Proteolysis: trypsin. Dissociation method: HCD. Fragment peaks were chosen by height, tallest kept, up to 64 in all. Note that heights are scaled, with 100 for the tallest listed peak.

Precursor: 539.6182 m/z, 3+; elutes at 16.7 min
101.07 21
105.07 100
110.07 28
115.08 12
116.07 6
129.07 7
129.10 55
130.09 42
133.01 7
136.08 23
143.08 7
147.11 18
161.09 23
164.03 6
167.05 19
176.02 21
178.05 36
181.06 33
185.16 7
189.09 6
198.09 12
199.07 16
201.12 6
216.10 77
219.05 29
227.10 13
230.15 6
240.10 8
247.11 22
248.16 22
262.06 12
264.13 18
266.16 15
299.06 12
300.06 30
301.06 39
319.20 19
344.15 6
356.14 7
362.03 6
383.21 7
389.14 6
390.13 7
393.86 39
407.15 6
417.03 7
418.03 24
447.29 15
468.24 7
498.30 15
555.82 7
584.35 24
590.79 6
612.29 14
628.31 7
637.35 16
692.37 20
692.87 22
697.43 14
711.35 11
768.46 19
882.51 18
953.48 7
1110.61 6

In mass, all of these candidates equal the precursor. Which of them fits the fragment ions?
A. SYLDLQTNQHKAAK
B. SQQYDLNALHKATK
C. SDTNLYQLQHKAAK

B
Totals of matched b and y ions: 1 for A, 14 for B and 1 for C.

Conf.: 0.99
Assigned peaks: 101.07 is Imm-Q, 110.07 is Imm-H, 116.07 is y2-17^2, 129.10 is y1-18, 130.09 is y1-17, 136.08 is Imm-Y, 147.11 is y1, 198.09 is b2-18, 199.07 is b2-17, 216.10 is b2, 230.15 is y2-18, 248.16 is y2, 319.20 is y3, 344.15 is b3, 407.15 is internal QYD, 447.29 is y4, 498.30 is y9^2, 555.82 is y10^2, 584.35 is y5, 637.35 is y11^2, 692.37 is y12-18^2, 692.87 is y12-17^2, 697.43 is y6, 768.46 is y7, 882.51 is y8, 1110.61 is y10